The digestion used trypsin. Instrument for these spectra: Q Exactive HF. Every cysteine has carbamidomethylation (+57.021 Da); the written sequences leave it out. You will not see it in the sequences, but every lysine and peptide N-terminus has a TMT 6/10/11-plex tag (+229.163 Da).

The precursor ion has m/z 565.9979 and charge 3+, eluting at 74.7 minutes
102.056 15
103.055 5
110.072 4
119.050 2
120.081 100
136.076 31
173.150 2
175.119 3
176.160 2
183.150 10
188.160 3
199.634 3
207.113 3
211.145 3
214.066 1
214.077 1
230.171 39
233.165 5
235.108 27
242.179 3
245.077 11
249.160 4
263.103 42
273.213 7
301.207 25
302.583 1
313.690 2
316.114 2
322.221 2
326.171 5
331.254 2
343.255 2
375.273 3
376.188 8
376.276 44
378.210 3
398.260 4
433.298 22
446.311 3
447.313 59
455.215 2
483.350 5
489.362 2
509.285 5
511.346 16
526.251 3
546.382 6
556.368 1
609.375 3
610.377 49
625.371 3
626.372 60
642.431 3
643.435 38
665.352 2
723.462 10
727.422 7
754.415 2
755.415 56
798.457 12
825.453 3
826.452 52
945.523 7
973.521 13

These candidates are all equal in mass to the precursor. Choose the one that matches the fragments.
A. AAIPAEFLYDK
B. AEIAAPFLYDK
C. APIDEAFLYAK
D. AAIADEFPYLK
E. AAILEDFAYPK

APIDEAFLYAK (C). How many b and y ions does each candidate match? 2 for A, 2 for B, 11 for C, 4 for D and 2 for E.

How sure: 99%
Fragment assignments:
- 376.276: y1
- 447.313: y2
- 610.377: y3
- 723.462: y4
- 301.207: b1
- 398.260: b2
- 511.346: b3
- 626.372: b4
- 755.415: b5
- 826.452: b6
- 973.521: b7
- 273.213: a1
- 483.350: a3
- 727.422: a5
- 798.457: a6
- 945.523: a7
- 183.150: internal-PI-CO
- 207.113: internal-YA-CO
- 211.145: internal-PI
- 235.108: internal-YA
- 245.077: internal-DE
- 316.114: internal-DEA
- 326.171: internal-PID
- 455.215: internal-PIDE
- 526.251: internal-PIDEA
- 102.056: immonium E
- 120.081: immonium F
- 136.076: immonium Y
- 230.171: cleaved tag